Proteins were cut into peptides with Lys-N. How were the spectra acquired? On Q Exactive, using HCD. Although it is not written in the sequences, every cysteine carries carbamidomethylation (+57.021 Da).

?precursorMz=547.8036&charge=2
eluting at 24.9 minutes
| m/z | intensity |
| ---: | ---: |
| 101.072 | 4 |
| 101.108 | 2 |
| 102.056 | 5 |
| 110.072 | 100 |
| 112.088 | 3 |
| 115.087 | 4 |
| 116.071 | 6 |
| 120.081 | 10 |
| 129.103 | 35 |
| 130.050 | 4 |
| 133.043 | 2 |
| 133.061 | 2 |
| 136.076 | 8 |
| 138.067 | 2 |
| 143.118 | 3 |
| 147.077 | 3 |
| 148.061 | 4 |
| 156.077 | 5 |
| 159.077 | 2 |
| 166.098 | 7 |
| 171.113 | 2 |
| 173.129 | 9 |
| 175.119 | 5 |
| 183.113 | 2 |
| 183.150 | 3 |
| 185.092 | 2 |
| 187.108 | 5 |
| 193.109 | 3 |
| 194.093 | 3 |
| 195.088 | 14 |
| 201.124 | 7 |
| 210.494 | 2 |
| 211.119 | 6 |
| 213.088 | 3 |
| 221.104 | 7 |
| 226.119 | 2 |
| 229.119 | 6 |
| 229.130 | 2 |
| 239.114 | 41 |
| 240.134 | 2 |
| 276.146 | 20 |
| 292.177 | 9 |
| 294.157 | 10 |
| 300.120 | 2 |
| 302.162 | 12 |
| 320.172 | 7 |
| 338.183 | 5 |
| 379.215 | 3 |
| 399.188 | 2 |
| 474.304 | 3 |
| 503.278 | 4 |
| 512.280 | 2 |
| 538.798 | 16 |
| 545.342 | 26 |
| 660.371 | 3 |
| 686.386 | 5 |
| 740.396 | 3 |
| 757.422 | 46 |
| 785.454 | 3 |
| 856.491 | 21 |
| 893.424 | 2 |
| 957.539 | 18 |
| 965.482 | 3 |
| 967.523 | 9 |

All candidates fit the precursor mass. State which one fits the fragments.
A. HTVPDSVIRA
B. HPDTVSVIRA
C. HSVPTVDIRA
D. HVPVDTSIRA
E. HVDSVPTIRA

Candidate A, HTVPDSVIRA. Ion types: b and y; matched: 9 for A, 3 for B, 2 for C, 2 for D and 2 for E.

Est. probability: 0.99
Peak annotations: 110.072 (immonium H), 112.088 (immonium R-17), 173.129 (TV-28 internal), 183.113 (TV-18 internal), 185.092 (PD-28 internal), 187.108 (SV internal), 201.124 (TV internal), 211.119 (a2), 213.088 (PD internal), 221.104 (b2-18), 229.130 (y2-17), 239.114 (b2), 300.120 (PDS internal), 320.172 (b3-18), 338.183 (b3), 379.215 (y7^2), 399.188 (VPDS internal), 503.278 (b9^2), 538.798 (precursor-18^2), 545.342 (y5), 660.371 (y6), 740.396 (y7-17), 757.422 (y7), 856.491 (y8), 957.539 (y9)